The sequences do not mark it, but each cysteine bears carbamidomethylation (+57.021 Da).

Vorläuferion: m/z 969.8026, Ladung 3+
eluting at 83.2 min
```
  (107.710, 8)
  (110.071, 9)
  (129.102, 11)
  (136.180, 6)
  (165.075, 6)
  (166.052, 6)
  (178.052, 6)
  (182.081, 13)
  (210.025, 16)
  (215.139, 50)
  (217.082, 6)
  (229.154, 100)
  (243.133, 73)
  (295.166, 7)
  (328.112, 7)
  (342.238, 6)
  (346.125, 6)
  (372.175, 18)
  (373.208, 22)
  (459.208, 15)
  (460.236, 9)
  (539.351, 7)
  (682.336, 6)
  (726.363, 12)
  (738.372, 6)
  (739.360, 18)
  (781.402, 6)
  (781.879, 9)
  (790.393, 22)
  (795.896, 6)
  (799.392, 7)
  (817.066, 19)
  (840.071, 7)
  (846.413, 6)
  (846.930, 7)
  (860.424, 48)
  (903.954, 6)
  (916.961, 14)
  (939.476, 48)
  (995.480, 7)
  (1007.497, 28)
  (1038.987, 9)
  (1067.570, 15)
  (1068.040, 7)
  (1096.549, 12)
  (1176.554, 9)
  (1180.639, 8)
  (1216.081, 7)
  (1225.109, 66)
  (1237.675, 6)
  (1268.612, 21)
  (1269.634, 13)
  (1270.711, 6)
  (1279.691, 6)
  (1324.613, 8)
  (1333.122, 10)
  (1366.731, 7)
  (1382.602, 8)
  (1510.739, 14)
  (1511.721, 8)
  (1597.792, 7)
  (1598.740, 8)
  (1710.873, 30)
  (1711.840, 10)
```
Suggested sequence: LEESPCGSQISSEHSVIKPPLGDSPGSL
Certainty: 90%
Mods: only the fixed ones
Calculated monoisotopic mass: 2906.3968 Da
Explained intensity: 45%
Backbone bonds with an ion: 13 of 27
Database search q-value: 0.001
From protein: WD repeat-containing protein 47 (WDR47, O94967)
Organism: Homo sapiens
Precursor neutral mass: 2906.386 Da
Residues whose order the peaks leave open: L1-E2, S8-I10, S11-H14, S15-V16, P19-D23, P25-L28
Annotation: y4 at 373.208, y5 at 460.236, y10 at 939.476, y11 at 1067.570, y12 at 1180.639, y14 at 1366.731, y18²⁺ at 903.954, y21²⁺ at 1068.040, y22²⁺ at 1096.549, y23²⁺ at 1176.554, y24²⁺ at 1225.109, y25²⁺ at 1268.612, y26²⁺ at 1333.122, b2 at 243.133, b3 at 372.175, b4 at 459.208, y26-NH3²⁺ at 1324.613, b23-NH3²⁺ at 1216.081, a2 at 215.139, ES internal at 217.082, EES-H2O internal at 328.112, EES internal at 346.125, imm(H) at 110.071

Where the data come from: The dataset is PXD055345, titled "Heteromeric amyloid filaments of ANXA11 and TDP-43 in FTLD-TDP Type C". Origin (species): Homo sapiens. Conditions of this sample: material: prefrontal cortex, sarkosyl-insoluble filament extract; clinical group: FTLD-TDP type C; extract: sarkosyl-insoluble, chymotrypsin digest; fraction: 4. Digest: chymotrypsin. Note that the data were acquired on Q Exactive Plus with HCD fragmentation.